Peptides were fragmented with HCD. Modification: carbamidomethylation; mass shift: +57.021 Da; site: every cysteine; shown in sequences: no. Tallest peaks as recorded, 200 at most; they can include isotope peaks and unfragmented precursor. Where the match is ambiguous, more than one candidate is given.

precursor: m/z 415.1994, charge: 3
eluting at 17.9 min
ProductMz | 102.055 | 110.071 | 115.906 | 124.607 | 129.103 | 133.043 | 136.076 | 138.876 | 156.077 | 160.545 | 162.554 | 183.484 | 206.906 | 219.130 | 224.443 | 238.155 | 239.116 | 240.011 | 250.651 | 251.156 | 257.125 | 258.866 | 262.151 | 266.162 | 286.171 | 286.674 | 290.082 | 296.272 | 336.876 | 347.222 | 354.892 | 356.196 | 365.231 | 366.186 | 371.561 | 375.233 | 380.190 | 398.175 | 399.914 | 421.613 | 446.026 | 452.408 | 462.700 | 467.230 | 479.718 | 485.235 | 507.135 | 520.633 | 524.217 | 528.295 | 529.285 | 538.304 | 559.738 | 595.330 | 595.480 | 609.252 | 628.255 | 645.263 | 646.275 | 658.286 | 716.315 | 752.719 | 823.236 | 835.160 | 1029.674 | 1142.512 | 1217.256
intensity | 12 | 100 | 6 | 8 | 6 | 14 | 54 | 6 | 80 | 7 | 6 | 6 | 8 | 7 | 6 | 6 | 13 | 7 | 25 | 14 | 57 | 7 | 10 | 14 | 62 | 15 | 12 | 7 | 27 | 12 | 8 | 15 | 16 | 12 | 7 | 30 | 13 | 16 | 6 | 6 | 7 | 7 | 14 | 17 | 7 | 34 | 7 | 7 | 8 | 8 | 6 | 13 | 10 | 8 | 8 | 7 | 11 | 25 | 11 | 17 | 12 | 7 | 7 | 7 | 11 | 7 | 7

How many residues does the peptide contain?
10 residues long.

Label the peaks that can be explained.
immonium E: 102.055
immonium H: 110.071
immonium C(cam): 133.043
immonium Y: 136.076
y1: 156.077
y2-18: 239.116
y2: 257.125
b2: 266.162
CE internal: 290.082
b3-18: 347.222
y3: 356.196
b3: 365.231
b6^2+: 380.190
y4-18: 467.230
y4: 485.235
b4: 528.295
y5: 645.263
y6: 716.315

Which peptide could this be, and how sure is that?
HKVYACEVTH
P(correct): 99%

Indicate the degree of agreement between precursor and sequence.
The expected m/z is 415.2011, making the error -4.2 ppm.

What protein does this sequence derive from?
Immunoglobulin kappa constant (IGKC, P01834), residues 82 to 91 (shared; other genes: 1).

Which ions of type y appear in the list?
y1, y2, y3, y4, y5 and y6.